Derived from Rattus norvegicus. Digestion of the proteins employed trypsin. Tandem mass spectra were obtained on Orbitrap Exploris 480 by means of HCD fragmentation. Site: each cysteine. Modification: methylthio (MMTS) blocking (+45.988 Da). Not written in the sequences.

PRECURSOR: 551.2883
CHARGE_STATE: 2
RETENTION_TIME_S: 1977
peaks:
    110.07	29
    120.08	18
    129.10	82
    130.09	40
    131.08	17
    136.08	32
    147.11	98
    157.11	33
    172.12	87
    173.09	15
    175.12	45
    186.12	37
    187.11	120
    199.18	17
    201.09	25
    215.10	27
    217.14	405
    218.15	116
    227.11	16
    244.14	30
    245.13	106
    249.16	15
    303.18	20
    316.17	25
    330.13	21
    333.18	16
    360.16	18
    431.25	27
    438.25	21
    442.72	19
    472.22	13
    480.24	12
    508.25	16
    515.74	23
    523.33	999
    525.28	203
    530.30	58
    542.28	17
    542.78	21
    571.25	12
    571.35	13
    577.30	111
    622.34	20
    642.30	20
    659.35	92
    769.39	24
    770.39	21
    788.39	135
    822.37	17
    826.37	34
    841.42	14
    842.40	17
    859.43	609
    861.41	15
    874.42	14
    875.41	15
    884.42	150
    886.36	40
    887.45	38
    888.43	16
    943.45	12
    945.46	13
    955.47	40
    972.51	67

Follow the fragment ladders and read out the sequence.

From precursor m/z 551.2883 and charge 2+, the neutral mass comes to 1100.562 Da.

y fragments, read from the C-terminus, starting with one water and one proton (19.018):
y1 147.11: +128.09 = K
y2 218.15: +71.04 = A
y3 333.18: +115.03 = D
y4 480.24: +147.06 = F
y5 577.30: +97.06 = P
y? 945.46: +368.16 = an unassigned stretch
Delta (MH+ - last y): 156.11 = R

b ions, from the N-terminus, starting at a proton (1.007):
b? 525.28: +524.27 = an unassigned stretch
b? 622.34: +97.06 = P
b? 769.39: +147.05 = F
b? 884.42: +115.03 = D
b? 955.47: +71.05 = A
What remains between the final b ion and the whole peptide (MH+, less water)? 128.09 = K

Sequence with mass gaps: R[368.16 Da]PFDAK.

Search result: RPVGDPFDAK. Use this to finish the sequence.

PVGD weighs 368.170, for the gap of 368.16.
Peptide mass: 1100.561 Da (calculated).

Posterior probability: 99%
Peak annotations:
m/z 525.28: b5
m/z 884.42: b8
m/z 218.15: y2
m/z 577.30: y5
m/z 147.11: y1
m/z 129.10: y1-H2O
m/z 130.09: y1-NH3
m/z 955.47: b9
m/z 769.39: b7
m/z 542.78: precursor-NH3++
m/z 622.34: b6
m/z 442.72: b8++
m/z 360.16: internal DPF
m/z 120.08: immonium F
m/z 542.28: precursor-H2O++
m/z 333.18: y3
m/z 508.25: b5-NH3
m/z 945.46: y9
m/z 480.24: y4